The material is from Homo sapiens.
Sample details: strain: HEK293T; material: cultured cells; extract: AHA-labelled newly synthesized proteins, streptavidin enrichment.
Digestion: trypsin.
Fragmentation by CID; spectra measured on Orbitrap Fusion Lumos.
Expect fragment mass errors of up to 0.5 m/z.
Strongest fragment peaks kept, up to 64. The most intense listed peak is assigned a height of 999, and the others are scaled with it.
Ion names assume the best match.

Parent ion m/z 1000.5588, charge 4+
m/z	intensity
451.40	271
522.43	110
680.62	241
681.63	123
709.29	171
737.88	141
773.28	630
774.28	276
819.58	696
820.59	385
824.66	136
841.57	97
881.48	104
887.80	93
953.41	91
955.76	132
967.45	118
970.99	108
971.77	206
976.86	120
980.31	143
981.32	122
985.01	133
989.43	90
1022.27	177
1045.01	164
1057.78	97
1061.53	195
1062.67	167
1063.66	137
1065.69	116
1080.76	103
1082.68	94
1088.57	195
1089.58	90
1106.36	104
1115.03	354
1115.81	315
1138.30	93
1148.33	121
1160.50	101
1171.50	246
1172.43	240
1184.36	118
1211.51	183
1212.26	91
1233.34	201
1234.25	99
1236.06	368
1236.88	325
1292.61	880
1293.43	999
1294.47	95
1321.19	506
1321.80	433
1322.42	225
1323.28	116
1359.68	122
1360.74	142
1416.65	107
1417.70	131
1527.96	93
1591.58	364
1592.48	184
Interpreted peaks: 451.40 y1+, 522.43 y2+, 680.62 y10++, 773.28 b12++, 819.58 y5+, 820.59 y5+ iso1, 1115.03 y19++ or b19++, 1171.50 b20++, 1236.06 b21++, 1292.61 b22++, 1321.19 b23++, 1359.68 y10+, 1416.65 y11+, 1527.96 b12-NH3+
Putative IDs: {"(tmtpro)-DSGTLTLGLLLRPEGLTSVLELGPEADQPEAAK(tmtpro)": 0.90}
PTMs: a TMTpro tag on the N-terminus and a TMTpro tag on K33; Molecular formula: C164[13C]14H298N40[15N]4O58; Calculated mass: 3998.2073 Da; Mass error: -0.3 ppm; Intensity explained: 37%; Source protein: Nucleolar protein 6 (NOL6, Q9H6R4); Protein positions: 546-578; Precursor neutral mass: 3998.206 Da